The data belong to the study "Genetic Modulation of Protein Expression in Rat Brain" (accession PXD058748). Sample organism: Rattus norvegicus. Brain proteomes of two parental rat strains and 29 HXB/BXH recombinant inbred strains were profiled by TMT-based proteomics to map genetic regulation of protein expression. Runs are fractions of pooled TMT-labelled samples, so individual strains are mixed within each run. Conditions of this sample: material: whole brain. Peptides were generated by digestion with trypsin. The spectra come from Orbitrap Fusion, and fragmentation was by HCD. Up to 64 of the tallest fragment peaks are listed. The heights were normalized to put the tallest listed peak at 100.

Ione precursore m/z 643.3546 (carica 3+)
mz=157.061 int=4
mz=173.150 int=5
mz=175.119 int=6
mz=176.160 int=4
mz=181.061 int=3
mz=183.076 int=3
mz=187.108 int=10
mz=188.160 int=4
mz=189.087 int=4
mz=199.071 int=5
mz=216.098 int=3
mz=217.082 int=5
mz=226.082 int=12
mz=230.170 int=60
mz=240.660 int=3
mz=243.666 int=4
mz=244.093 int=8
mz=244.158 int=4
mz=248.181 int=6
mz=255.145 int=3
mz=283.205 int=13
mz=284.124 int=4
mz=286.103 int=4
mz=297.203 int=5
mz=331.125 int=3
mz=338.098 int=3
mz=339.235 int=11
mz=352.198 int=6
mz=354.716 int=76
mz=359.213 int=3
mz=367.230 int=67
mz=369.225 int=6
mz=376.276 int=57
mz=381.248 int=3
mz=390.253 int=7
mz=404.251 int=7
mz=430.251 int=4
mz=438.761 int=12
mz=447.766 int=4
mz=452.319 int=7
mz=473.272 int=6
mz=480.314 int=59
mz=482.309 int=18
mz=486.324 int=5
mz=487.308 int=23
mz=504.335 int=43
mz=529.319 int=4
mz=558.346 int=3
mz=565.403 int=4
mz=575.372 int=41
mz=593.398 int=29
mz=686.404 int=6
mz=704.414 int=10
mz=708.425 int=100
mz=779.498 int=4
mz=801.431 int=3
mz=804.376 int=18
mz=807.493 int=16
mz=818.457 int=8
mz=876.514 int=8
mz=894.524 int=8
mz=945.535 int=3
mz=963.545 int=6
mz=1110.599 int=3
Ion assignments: y1 (376.276), y2 (504.335), y3 (575.372), y4 (704.414), y5 (818.457), b1 (367.230), b2 (480.314), b2^2+ (240.660), b3 (593.398), b3^2+ (297.203), b4 (708.425), b4^2+ (354.716), b5 (807.493), b5^2+ (404.251), b6 (894.524), b6^2+ (447.766), b8 (1110.599), y2-18 (486.324), y2-17 (487.308), y2-17^2+ (244.158), y3-17 (558.346), y4-18 (686.404), y5-17 (801.431), b6-18 (876.514), b6-18^2+ (438.761), b7-18 (963.545), a1 (339.235), a2 (452.319), a3 (565.403), a5 (779.498), internal-VS (187.108), internal-SE-28 (189.087), internal-SE-18 (199.071), internal-EN-28 (216.098), internal-SE (217.082), internal-EN-18 (226.082), internal-EN (244.093), internal-SEN (331.125), whole tag (230.170)
Best hit: [TMT6plex]-HLIDVSSENEAQK[TMT6plex]
Confidence in the match: high
Mods: a TMT 6/10/11-plex tag on the N-terminus and a TMT 6/10/11-plex tag on K13
Molecular formula: C77[13C]8H140N20[15N]2O28
Theoretical neutral mass: 1927.0417 Da
Matched intensity: 84%
Bond coverage: 11 of 12
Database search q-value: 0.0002
Neutral mass: 1927.042 Da